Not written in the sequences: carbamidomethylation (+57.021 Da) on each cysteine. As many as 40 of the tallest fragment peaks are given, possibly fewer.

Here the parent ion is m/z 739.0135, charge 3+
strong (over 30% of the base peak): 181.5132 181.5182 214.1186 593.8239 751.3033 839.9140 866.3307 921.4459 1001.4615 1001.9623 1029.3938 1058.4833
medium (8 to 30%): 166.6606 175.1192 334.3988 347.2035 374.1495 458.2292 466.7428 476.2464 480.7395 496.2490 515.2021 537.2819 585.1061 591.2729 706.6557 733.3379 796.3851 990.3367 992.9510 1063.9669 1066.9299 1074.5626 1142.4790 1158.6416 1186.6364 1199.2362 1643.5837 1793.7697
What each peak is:
mz,ion
175.1192,y1 +R
347.2035,y3 +AT
476.2464,y4 +E
591.2729,y5 +D
751.3033,y6 +C
866.3307,y7 +D
1029.3938,y8 +Y
515.2021,y8(2+)
1142.4790,y9 +L
839.9140,y14(2+)
921.4459,y15(2+) +Y
1001.4615,y16(2+) +C
1058.4833,y17(2+) +N
214.1186,b2 +VN
374.1495,b3 +C
480.7395,b8(2+)
537.2819,b9(2+) +L
1186.6364,b10 +L
593.8239,b10(2+)
992.9510,y16-NH3(2+)
1158.6416,a10
733.3379,parent-NH3(3+)
1001.9623,y16(2+) isotope
Top hit: VNCYGRPLLLYDCDEATR, probability 0.99
PTMs: only the fixed ones
Elemental formula: C94H147N27O31S2
Calculated mass: 2214.0198 Da
Cleavages seen: 13 of 17
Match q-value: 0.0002
Protein: DM10 domain-containing protein (CHLRE_14g611250v5, A0A2K3CXB1)
Precursor neutral mass: 2214.019 Da
Residues whose order the peaks leave open: G5-L8, A16-T17

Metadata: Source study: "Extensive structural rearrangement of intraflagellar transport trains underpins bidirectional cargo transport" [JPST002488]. The biological source of the sample is Chlamydomonas reinhardtii. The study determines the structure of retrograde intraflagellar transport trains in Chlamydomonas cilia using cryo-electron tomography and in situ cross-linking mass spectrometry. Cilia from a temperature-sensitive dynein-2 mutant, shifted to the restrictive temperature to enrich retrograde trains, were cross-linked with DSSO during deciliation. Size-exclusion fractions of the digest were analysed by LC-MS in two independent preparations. Sample details: strain: CC-4422 (dhc1b-3, mt+); genotype: dhc1b-3 temperature-sensitive dynein-2 heavy chain mutant; material: cilia; treatment: 34 °C for 10 hours, in situ DSSO cross-linking; medium: Tris-acetate-phosphate (TAP); extract: DSSO cross-linked peptides, size exclusion chromatography fraction; fraction: SEC C4. Proteolysis was carried out with trypsin. Instrument: Orbitrap Eclipse.